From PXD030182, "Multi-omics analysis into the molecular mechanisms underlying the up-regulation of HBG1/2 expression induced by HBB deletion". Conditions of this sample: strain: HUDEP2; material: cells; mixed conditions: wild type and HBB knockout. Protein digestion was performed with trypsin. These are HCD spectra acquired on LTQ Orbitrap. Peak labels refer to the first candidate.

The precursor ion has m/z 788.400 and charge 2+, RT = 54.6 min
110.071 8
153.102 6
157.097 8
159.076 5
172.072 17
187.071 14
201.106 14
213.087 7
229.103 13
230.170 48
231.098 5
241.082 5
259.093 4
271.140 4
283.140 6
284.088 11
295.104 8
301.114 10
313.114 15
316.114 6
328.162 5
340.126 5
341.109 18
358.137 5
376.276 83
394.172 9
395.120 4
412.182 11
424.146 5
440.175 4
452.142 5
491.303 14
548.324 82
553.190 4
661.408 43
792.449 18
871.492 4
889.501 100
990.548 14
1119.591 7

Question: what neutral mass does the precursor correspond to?
First m/z − 1.00728, then × 2: 1574.785 Da.

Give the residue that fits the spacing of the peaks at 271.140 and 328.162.
The gap equals 57.022 and corresponds to glycine (G), which has a residue mass of 57.021.

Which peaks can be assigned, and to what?
376.28 -> y_1 +K[TMT6plex] | 491.30 -> y_2 +D | 548.32 -> y_3 +G | 661.41 -> y_4 +I | 792.45 -> y_5 +M | 889.50 -> y_6 +P | 990.55 -> y_7 +T | 1119.59 -> y_8 +E | 157.10 -> b_2 +VG | 271.14 -> b_3 +N | 328.16 -> b_4 +G | 871.49 -> y_6-H2O | 440.18 -> b_5-NH3 | 159.08 -> internal GE-CO | 172.07 -> internal GN | 187.07 -> internal GE | 213.09 -> internal ET-H2O | 231.10 -> internal ET | 241.08 -> internal EE-H2O | 259.09 -> internal EE | 301.11 -> internal NGE | 316.11 -> internal GEE | 358.14 -> internal GNGE | 230.17 -> cleaved tag

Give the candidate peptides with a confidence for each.
1. VGNGEETPMIGDK[TMT6plex]	0.99